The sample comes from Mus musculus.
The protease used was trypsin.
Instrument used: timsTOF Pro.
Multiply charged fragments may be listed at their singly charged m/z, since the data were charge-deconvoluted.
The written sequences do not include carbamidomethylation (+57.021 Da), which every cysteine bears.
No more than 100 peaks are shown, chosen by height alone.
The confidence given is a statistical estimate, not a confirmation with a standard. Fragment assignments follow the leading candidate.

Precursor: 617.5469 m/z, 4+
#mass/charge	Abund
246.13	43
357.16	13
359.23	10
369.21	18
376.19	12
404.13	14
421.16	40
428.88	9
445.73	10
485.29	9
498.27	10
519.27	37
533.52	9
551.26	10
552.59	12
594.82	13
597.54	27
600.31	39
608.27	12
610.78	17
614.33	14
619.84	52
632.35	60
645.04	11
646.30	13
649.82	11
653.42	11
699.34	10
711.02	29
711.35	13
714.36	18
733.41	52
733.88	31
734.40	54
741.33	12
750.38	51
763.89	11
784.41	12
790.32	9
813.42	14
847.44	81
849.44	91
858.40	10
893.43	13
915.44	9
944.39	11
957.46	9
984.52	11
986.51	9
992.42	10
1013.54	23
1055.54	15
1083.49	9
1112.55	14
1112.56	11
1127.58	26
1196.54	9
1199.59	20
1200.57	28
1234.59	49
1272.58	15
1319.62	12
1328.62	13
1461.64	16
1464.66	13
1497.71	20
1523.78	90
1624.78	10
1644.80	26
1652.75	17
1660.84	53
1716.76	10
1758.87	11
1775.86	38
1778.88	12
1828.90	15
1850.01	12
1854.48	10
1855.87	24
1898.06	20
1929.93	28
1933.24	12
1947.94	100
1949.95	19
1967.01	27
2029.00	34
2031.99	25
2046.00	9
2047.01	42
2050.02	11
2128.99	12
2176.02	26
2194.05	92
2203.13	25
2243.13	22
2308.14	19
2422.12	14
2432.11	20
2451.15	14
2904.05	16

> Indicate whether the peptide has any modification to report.
Yes, specifically oxidation on M3.

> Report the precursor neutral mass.
By the relation M = (m/z − 1.00728) × 4, M is 2466.158 Da.

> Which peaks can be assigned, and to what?
246.13 -> a2; 357.16 -> b3-CH4SO; 421.16 -> b3; 519.27 -> y4; 632.35 -> y5; 733.41 -> y6; 733.88 -> y14²⁺; 741.33 -> b21³⁺; 847.44 -> y7; 915.44 -> y18-NH3²⁺; 944.39 -> b8; 1055.54 -> y9; 1112.56 -> y10; 1199.59 -> y11; 1523.78 -> y15; 1660.84 -> y16; 1716.76 -> b17-H2O; 1775.86 -> y17; 1828.90 -> y18-H2O; 1929.93 -> y19-H2O; 1947.94 -> y19; 2029.00 -> y20-H2O; 2047.01 -> y20; 2176.02 -> y21-H2O; 2194.05 -> y21; 2243.13 -> y22-CH4SO

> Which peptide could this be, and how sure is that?
CLM(ox)VTADHGPAVSGAHNTIICAR
Estimated probability: 0.99

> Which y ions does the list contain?
y4, y5, y6, y7, y9, y10, y11, y14, y15, y16, y17, y19, y20 and y21.

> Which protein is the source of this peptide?
ATP-citrate synthase (Acly, Q91V92), residues 883 to 905.